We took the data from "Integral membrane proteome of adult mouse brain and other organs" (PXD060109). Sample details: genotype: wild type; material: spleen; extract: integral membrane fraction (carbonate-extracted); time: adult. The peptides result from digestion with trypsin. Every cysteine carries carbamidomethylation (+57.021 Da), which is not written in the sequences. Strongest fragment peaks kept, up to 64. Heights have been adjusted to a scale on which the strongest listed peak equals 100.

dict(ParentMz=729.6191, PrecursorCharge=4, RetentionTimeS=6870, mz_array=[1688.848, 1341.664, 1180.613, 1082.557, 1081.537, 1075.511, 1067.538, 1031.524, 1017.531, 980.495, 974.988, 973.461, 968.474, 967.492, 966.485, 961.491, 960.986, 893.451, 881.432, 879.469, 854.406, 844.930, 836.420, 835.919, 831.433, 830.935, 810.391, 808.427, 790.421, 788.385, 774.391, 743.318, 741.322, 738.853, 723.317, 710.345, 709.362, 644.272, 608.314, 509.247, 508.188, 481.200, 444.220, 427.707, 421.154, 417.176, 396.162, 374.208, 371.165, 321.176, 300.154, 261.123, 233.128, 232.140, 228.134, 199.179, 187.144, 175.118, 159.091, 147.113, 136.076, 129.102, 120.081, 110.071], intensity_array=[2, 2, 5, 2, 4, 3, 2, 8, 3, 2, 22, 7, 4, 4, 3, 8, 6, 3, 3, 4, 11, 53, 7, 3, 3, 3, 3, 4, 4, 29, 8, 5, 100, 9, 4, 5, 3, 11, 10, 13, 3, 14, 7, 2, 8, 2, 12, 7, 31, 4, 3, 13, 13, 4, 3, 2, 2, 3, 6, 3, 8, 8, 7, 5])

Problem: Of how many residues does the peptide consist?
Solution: Length: 27 residues.

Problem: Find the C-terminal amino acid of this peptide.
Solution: Lysine, K.

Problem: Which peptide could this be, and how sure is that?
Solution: NSGHIVTVASVCGHGVIPYLIPYCSSK - confident

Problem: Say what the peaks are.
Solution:
mz,ion
110.071,H immonium
129.102,y1-18
136.076,Y immonium
147.113,y1
233.128,internal PY-28
261.123,internal PY
321.176,y3
371.165,y6^2
374.208,internal IPY
396.162,b4
421.154,internal PYC
427.707,y7^2
481.200,y4
508.188,internal PYCS
509.247,b5
608.314,b6
644.272,y5
709.362,b7
710.345,b14^2
723.317,y6-18
738.853,b15^2
741.322,y6
788.385,b16^2
790.421,b8-18
808.427,b8
835.919,b17-18^2
836.420,b17-17^2
844.930,b17^2
854.406,y7
879.469,b9
893.451,b18^2
967.492,y8
974.988,b19^2
1031.524,b20^2
1341.664,b25^2
1688.848,b17